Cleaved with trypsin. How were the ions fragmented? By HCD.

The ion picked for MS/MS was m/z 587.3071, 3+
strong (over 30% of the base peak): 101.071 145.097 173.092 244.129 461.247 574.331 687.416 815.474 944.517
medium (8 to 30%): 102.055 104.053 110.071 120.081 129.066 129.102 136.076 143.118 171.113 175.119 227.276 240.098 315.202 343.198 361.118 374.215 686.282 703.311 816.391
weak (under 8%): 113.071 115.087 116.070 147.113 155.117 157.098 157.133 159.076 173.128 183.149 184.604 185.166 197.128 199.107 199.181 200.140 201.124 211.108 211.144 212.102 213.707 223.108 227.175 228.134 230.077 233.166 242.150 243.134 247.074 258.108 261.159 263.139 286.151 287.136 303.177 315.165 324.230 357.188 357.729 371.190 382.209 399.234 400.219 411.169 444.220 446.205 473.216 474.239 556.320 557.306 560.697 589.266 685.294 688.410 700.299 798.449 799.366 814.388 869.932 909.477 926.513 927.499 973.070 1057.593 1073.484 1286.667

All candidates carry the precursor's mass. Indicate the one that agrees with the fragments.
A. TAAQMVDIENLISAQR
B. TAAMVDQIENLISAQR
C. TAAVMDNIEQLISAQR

C, that is, TAAVMDNIEQLISAQR. Matching b and y ions: 9 for A, 12 for B and 18 for C.

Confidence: confident, 99%
Annotation: y4 (461.247), y5 (574.331), a2 (145.097), y6 (687.416), y7 (815.474), b2 (173.092), b3 (244.129), y8 (944.517), immonium Q (101.071), y1 (175.119), y3 (374.215), immonium E (102.055), b4 (343.198), b7 (703.311), b7-17 (686.282), int. MDN (361.118), b8 (816.391), a4 (315.202), int. EQ-18 (240.098), int. AV-28 (143.118), immonium M (104.053), int. AV (171.113), int. DN (230.077), y2 (303.177), y2-17 (286.151), int. QL (242.150), y7-17 (798.449), y7-18(2+) (399.234), b8-17 (799.366), y8-18 (926.513), y4-17 (444.220), int. LI-28 (199.181), int. SAQ (287.136), y9 (1057.593), int. MD (247.074), int. IS (201.124), b6 (589.266), int. IEQ (371.190), y5-18 (556.320), b5 (474.239), int. EQ (258.108), int. IS-28 (173.128), int. ISAQ (400.219), y3-17 (357.188), int. SA (159.076), int. NI-28 (200.140), y11 (1286.667), b7-18 (685.294), int. NI (228.134), int. IE (243.134), b10 (1073.484), int. LI (227.175), y5-17 (557.306)